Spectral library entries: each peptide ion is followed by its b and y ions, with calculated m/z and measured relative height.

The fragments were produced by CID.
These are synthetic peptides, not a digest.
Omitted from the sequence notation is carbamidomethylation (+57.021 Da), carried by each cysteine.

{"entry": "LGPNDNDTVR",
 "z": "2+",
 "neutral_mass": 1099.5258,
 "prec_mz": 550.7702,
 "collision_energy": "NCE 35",
 "mz_values": [175.119, 274.187, 375.235, 465.717, 490.262, 494.228, 497.235, 604.305, 719.332, 726.305, 833.375, 930.428, 987.449],
 "intensity_values": [1, 1, 5, 100, 3, 25, 4, 9, 5, 2, 3, 2, 2],
 "assignment": ["y1+", "y2+", "y3+", "y8++", "y4+", "y9++", "b5+", "y5+", "y6+", "b7+", "y7+", "y8+", "y9+"]}

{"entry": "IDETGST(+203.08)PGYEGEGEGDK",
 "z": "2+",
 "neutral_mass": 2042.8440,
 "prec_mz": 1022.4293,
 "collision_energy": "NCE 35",
 "mz_values": [319.161, 358.161, 459.209, 505.225, 520.712, 603.262, 634.268, 691.289, 820.332, 907.389, 908.374, 965.887, 983.395, 1004.442, 1040.417, 1137.469, 1224.527, 1353.569, 1441.597, 1585.650],
 "intensity_values": [2, 1, 5, 6, 2, 5, 3, 9, 10, 2, 2, 1, 3, 25, 2, 100, 4, 3, 2, 2],
 "assignment": ["y3+", "b3+", "b4+", "y5+", "y10++", "b6+", "y6+", "y7+", "y8+", "b7+", "y16++", "y17++", "y9+", "b8+", "y10+", "y11+", "b10+", "b11+", "y12+", "y14+"]}

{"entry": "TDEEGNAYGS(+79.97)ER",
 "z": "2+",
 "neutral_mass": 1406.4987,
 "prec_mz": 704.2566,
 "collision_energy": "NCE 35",
 "mz_values": [304.162, 346.124, 471.160, 475.167, 528.181, 532.189, 596.219, 646.231, 653.733, 691.245, 717.269, 762.282, 876.325, 880.332, 933.346, 937.353, 1062.389],
 "intensity_values": [3, 2, 3, 4, 24, 4, 6, 100, 3, 11, 3, 5, 2, 6, 7, 1, 2],
 "assignment": ["y2+", "b3+", "y3+", "b4+", "y4+", "b5+", "y10++", "b6+", "y11++", "y5+", "b7+", "y6+", "y7+", "b8+", "y8+", "b9+", "y9+"]}

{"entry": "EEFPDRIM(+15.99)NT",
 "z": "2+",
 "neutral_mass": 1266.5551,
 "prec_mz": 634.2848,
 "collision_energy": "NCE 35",
 "mz_values": [234.108, 259.092, 381.144, 383.182, 387.674, 406.161, 431.708, 444.217, 494.228, 503.214, 505.242, 574.756, 618.241, 650.329, 765.356, 774.342, 862.409, 887.426, 1009.477, 1034.461],
 "intensity_values": [15, 20, 25, 5, 5, 30, 100, 10, 20, 15, 90, 45, 50, 10, 5, 10, 85, 30, 20, 15],
 "assignment": ["y2+", "b2+", "y3+", "y6++", "b6++", "b3+", "y7++", "b7++", "y4+", "b4+", "y8++", "b9++", "b5+", "y5+", "y6+", "b6+", "y7+", "b7+", "y8+", "b8+"]}

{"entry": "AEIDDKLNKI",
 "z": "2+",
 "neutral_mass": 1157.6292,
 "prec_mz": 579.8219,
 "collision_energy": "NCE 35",
 "mz_values": [201.087, 260.197, 314.171, 336.664, 365.727, 374.240, 393.206, 423.240, 429.198, 450.227, 479.782, 487.324, 514.275, 544.225, 615.419, 672.320, 730.446, 785.404, 845.473, 899.447, 958.557, 1027.542],
 "intensity_values": [24, 7, 7, 2, 16, 7, 2, 9, 16, 2, 100, 9, 93, 38, 20, 7, 36, 7, 36, 18, 20, 9],
 "assignment": ["b2+", "y2+", "b3+", "b6++", "y6++", "y3+", "b7++", "y7++", "b4+", "b8++", "y8++", "y4+", "b9++", "b5+", "y5+", "b6+", "y6+", "b7+", "y7+", "b8+", "y8+", "b9+"]}

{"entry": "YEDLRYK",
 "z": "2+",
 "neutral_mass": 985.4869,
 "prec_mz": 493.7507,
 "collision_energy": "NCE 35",
 "mz_values": [147.113, 290.184, 293.113, 310.176, 339.166, 347.698, 408.140, 412.219, 420.698, 466.277, 521.224, 579.361, 677.325, 694.388, 823.431, 840.389],
 "intensity_values": [3, 4, 26, 5, 1, 16, 20, 12, 2, 25, 1, 36, 17, 100, 16, 11],
 "assignment": ["y1+", "y4++", "b2+", "y2+", "b5++", "y5++", "b3+", "y6++", "b6++", "y3+", "b4+", "y4+", "b5+", "y5+", "y6+", "b6+"]}

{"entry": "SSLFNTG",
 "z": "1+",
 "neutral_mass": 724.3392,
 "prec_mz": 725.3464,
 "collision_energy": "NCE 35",
 "mz_values": [288.155, 291.130, 435.224, 438.198, 549.267, 551.282, 638.314, 650.314],
 "intensity_values": [7, 6, 24, 17, 55, 17, 2, 100],
 "assignment": ["b3+", "y3+", "b4+", "y4+", "b5+", "y5+", "y6+", "b6+"]}

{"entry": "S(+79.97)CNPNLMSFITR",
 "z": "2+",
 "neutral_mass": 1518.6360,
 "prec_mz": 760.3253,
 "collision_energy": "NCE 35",
 "mz_values": [276.167, 328.036, 377.699, 389.251, 434.241, 442.079, 491.263, 536.319, 539.132, 539.789, 596.811, 623.351, 653.175, 676.826, 754.392, 766.259, 867.476, 897.299, 981.519, 984.331, 1078.571, 1131.400, 1192.614, 1244.484, 1345.532],
 "intensity_values": [22, 31, 3, 12, 2, 27, 3, 27, 6, 11, 15, 69, 6, 5, 25, 1, 11, 9, 3, 8, 100, 8, 14, 5, 2],
 "assignment": ["y2+", "b2+", "y6++", "y3+", "y7++", "b3+", "y8++", "y4+", "b4+", "y9++", "y10++", "y5+", "b5+", "y11++", "y6+", "b6+", "y7+", "b7+", "y8+", "b8+", "y9+", "b9+", "y10+", "b10+", "b11+"]}

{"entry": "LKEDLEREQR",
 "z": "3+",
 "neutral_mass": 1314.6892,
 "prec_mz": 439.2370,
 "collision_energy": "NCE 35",
 "mz_values": [242.186, 294.664, 303.178, 371.229, 415.728, 473.241, 486.256, 507.267, 537.762, 601.810],
 "intensity_values": [4, 2, 8, 1, 20, 10, 3, 4, 100, 17],
 "assignment": ["b2+", "y4++", "y2+", "b3+", "y6++", "y7++", "b4+", "b8++", "y8++", "y9++"]}

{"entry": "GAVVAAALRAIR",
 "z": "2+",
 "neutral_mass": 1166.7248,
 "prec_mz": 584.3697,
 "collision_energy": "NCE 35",
 "mz_values": [175.119, 228.134, 288.203, 327.203, 350.235, 359.240, 385.753, 398.240, 405.253, 421.272, 440.772, 469.277, 470.806, 497.314, 515.341, 520.340, 540.314, 555.859, 628.425, 653.398, 699.462, 770.500, 809.499, 841.537, 880.536, 940.605, 993.620],
 "intensity_values": [22, 30, 21, 16, 3, 24, 10, 12, 12, 19, 22, 22, 49, 19, 19, 31, 28, 24, 10, 10, 15, 21, 25, 22, 24, 36, 100],
 "assignment": ["y1+", "b3+", "y2+", "b4+", "y6++", "y3+", "y7++", "b5+", "b9++", "y8++", "b10++", "b6+", "y9++", "b11++", "y4+", "y10++", "b7+", "y11++", "y5+", "b8+", "y6+", "y7+", "b9+", "y8+", "b10+", "y9+", "b11+"]}

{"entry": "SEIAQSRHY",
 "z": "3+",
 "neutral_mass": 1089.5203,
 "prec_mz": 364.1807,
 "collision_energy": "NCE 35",
 "mz_values": [217.082, 330.166, 345.670, 381.188, 437.730, 455.230, 502.251],
 "intensity_values": [17, 1, 1, 12, 100, 1, 3],
 "assignment": ["b2+", "b3+", "y5++", "y6++", "y7++", "b8++", "y8++"]}

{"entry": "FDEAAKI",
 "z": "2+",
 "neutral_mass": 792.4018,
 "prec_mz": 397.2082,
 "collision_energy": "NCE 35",
 "mz_values": [132.102, 260.197, 263.103, 266.160, 331.234, 392.145, 402.271, 463.182, 531.314, 534.219, 646.341, 662.314],
 "intensity_values": [11, 20, 83, 10, 34, 2, 8, 10, 100, 21, 23, 22],
 "assignment": ["y1+", "y2+", "b2+", "y5++", "y3+", "b3+", "y4+", "b4+", "y5+", "b5+", "y6+", "b6+"]}

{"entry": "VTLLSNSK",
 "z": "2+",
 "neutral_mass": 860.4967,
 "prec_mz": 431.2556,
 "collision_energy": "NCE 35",
 "mz_values": [201.123, 234.145, 314.207, 331.198, 348.188, 381.721, 435.220, 514.324, 548.304, 661.388, 762.436],
 "intensity_values": [31, 3, 5, 10, 4, 4, 4, 1, 36, 100, 11],
 "assignment": ["b2+", "y2+", "b3+", "y6++", "y3+", "y7++", "y4+", "b5+", "y5+", "y6+", "y7+"]}

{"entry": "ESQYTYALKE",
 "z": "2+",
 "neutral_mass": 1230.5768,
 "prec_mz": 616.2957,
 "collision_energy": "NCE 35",
 "mz_values": [217.082, 276.155, 312.174, 345.140, 389.239, 444.229, 460.277, 508.204, 542.769, 551.774, 609.251, 623.340, 724.388, 772.315, 843.352, 887.451, 956.436, 1015.509, 1084.531, 1102.542],
 "intensity_values": [2, 100, 1, 5, 43, 6, 65, 30, 64, 25, 5, 42, 78, 22, 25, 47, 78, 16, 53, 1],
 "assignment": ["b2+", "y2+", "y5++", "b3+", "y3+", "y7++", "y4+", "b4+", "b9++", "y9++", "b5+", "y5+", "y6+", "b6+", "b7+", "y7+", "b8+", "y8+", "b9+", "y9+"]}